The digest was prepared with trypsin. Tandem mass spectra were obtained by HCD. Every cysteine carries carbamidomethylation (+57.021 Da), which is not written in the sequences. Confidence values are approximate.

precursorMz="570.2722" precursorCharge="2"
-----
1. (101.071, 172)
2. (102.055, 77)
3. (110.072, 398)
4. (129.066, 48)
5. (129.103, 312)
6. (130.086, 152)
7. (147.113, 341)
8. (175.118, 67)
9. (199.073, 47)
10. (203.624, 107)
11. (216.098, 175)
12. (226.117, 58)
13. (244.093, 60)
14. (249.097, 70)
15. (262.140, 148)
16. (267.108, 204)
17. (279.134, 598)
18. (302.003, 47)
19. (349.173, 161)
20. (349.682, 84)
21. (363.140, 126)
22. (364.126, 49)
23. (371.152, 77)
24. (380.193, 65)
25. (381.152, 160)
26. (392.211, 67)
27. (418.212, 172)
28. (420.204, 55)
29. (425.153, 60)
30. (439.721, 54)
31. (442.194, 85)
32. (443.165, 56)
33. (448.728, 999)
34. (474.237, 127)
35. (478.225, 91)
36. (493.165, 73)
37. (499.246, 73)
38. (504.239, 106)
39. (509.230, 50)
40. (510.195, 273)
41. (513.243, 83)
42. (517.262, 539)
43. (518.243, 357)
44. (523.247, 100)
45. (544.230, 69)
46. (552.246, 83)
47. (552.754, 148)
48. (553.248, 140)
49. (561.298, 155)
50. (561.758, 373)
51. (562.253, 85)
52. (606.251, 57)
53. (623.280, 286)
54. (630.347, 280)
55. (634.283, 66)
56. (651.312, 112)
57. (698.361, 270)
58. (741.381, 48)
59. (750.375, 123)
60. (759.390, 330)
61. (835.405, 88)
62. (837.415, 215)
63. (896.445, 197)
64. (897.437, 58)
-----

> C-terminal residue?
That is lysine (K).

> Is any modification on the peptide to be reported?
No.

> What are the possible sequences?
NEHELPASDK
Assignment confidence: confident, 99%

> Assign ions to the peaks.
imm(E) 102.055 | imm(H) 110.072 | y1-18 129.103 | y1-17 130.086 | y1 147.113 | a2 216.098 | b2 244.093 | internal EH-18 249.097 | y2 262.140 | internal EH 267.108 | y3 349.173 | b3-18 363.140 | b3-17 364.126 | internal HEL 380.193 | b3 381.152 | y8-18^2 439.721 | y8^2 448.728 | b4-17 493.165 | y9-18^2 504.239 | b4 510.195 | y5 517.262 | precursor-17^2 561.758 | b5-17 606.251 | b5 623.280 | y6 630.347 | y7-18 741.381 | y7 759.390 | y8 896.445